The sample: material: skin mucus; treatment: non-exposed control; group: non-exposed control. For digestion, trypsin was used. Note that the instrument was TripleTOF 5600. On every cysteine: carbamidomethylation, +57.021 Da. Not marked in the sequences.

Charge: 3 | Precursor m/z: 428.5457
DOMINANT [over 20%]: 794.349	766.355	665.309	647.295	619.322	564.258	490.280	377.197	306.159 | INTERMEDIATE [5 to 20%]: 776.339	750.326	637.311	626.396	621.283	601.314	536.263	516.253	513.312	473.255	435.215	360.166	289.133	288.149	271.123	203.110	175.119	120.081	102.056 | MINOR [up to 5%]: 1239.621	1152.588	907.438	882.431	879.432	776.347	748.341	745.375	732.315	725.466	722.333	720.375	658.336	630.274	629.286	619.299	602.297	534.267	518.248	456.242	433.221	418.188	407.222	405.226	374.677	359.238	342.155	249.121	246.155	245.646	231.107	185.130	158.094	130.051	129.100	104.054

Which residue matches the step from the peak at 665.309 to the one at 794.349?
A residue mass of 129.043, that of glutamate (E), matches the observed gap of 129.040.

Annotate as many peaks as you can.
  175.119 y1
  306.159 y2
  377.197 y3
  490.280 y4
  245.646 y4++
  619.322 y5
  720.375 y6
  1152.588 y9
  288.149 b2
  435.215 b3
  564.258 b4
  665.309 b5
  794.349 b6
  907.438 b7
  158.094 y1-NH3
  289.133 y2-NH3
  360.166 y3-NH3
  473.255 y4-NH3
  601.314 y5-H2O
  602.297 y5-NH3
  271.123 b2-NH3
  418.188 b3-NH3
  647.295 b5-H2O
  776.339 b6-H2O
  407.222 a3
  536.263 a4
  637.311 a5
  766.355 a6
  185.130 int. LA
  433.221 int. RFE
  534.267 int. RFET
  102.056 immonium E
  104.054 immonium M
  120.081 immonium F

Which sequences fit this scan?
MRFETELAMR
Confidence: secure, 99%

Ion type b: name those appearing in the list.
b2, b3, b4, b5, b6 and b7.

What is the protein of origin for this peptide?
Keratin, type I cytoskeletal 47 kDa-like (LOC109084359, A0A9Q9ZTI9), residues 221 to 230 (shared; other genes: 4).

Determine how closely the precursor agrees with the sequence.
Taking 428.5460 as the calculated m/z, the error equals -0.7 ppm.